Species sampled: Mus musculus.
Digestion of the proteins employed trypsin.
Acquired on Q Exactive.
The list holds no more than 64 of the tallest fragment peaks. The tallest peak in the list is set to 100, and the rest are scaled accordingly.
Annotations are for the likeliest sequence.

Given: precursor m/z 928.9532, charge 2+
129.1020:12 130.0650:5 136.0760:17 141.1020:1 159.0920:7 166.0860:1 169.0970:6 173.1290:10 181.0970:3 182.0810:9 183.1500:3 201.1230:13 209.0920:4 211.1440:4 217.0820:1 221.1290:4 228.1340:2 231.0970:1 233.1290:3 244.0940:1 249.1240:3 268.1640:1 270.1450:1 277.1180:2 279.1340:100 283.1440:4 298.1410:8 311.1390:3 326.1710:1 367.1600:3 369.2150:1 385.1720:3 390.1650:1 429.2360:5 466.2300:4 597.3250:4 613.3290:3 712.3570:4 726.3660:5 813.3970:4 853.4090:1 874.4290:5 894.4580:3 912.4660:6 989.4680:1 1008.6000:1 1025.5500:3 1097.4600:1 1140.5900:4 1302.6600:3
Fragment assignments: 182.0810 [y1], 279.1340 [y2], 201.1230 [b2], 429.2360 [b4], 597.3250 [b6], 726.3660 [b7], 813.3970 [b8], 912.4660 [b9], 1025.5500 [b10], 1302.6600 [b12], 390.1650 [y3-H2O], 894.4580 [b9-H2O], 173.1290 [a2], 141.1020 [PA-CO internal], 169.0970 [PA internal], 217.0820 [ES internal], 228.1340 [LN internal], 249.1240 [FE-CO internal], 277.1180 [FE internal], 283.1440 [YF-CO internal], 298.1410 [PAE internal], 311.1390 [YF internal], 326.1710 [LDP internal], 385.1720 [PAES internal], 136.0760 [imm. Y]
ID: SLLDPAESVLNYFEPY - very high
Chemical formula: C87H125N17O28
Bond coverage: 10 of 15
Species: Mus musculus
Measured neutral mass: 1855.892 Da
Order not shown by the fragments: S1-L2, L3-D4, P5-A6, N11-Y12, F13-E14